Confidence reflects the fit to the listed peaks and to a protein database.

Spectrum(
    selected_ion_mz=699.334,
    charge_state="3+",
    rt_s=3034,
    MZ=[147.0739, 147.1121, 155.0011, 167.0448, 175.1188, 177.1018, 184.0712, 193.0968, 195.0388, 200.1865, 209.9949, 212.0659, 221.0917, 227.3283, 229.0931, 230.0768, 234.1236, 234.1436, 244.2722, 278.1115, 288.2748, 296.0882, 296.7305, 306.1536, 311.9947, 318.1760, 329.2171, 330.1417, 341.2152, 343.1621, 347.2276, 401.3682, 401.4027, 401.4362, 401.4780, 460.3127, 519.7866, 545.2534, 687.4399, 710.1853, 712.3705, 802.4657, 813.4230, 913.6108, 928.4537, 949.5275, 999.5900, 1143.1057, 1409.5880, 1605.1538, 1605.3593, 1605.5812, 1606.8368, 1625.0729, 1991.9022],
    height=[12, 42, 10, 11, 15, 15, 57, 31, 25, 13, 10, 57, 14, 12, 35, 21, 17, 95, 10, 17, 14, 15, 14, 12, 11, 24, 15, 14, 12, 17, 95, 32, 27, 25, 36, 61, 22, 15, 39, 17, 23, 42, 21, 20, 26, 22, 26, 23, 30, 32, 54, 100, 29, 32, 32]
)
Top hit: NNTSSQRDDEFDNLILSK
Certainty: 99%
Chemical formula: C86H138N26O35; Calculated mass: 2094.9818 Da; Share of listed intensity explained: 35%; Bond coverage: 9 of 17; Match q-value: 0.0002; Taxon: Schistosoma mansoni; Order not fixed by the main ion series: S4-E10, N13-L14
Fragment matches:
y1	147.1121
y2	234.1436
y3	347.2276
y4	460.3127
y6	687.4399
y7	802.4657
y8	949.5275
b2	229.0931
b3	330.1417
y3-H2O	329.2171
b2-NH3	212.0659
internal NLI	341.2152
internal DNL	343.1621

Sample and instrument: Source organism: Schistosoma mansoni. Sample conditions: material: esophageal fragment of adult worm; time: adult, 45 days after mouse infection. Peptides were generated by digestion with trypsin. Which instrument? Q Exactive HF.